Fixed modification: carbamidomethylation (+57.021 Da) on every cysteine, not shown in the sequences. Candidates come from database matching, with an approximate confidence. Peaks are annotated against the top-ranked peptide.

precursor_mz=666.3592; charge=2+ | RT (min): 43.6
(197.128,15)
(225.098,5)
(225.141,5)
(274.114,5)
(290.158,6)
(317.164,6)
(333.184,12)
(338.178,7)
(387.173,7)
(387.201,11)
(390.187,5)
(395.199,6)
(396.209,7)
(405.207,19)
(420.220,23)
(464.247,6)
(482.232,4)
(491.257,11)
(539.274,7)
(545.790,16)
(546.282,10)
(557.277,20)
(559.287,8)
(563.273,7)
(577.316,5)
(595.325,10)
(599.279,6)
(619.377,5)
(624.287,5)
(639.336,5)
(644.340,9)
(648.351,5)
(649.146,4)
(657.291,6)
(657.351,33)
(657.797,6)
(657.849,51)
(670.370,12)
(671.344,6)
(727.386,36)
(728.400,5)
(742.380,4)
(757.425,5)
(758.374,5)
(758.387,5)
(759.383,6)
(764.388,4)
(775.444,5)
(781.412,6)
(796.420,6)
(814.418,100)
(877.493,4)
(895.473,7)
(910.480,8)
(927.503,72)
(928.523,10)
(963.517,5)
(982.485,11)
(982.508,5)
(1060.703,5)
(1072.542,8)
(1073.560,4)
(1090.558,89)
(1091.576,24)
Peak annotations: 225.098 is int HS, 387.201 is b3-H2O, 405.207 is b3, 420.220 is y3, 464.247 is y8++, 491.257 is b9-H2O++, 539.274 is y4-H2O, 545.790 is y9++, 557.277 is y4, 644.340 is b6-H2O, 657.351 is parent-H2O++, 657.849 is parent-NH3++, 670.370 is y5, 727.386 is y6, 757.425 is b7-H2O, 775.444 is b7, 796.420 is y7-H2O, 814.418 is y7, 895.473 is b8-NH3, 910.480 is y8-NH3, 927.503 is y8, 982.508 is b9-NH3, 1072.542 is y9-H2O, 1073.560 is y9-NH3, 1090.558 is y9
Call: QIYLSGLHSWK, probability 99%
Modifications: none
Monoisotopic mass: 1330.7034 Da
Backbone bonds with an ion: 7 of 10
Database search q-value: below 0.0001

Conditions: Sampled organism(s): Homo sapiens. Conditions of this sample: material: esophagogastric junction tissue. Protein cleavage by trypsin. The instrument in this experiment was autoflex.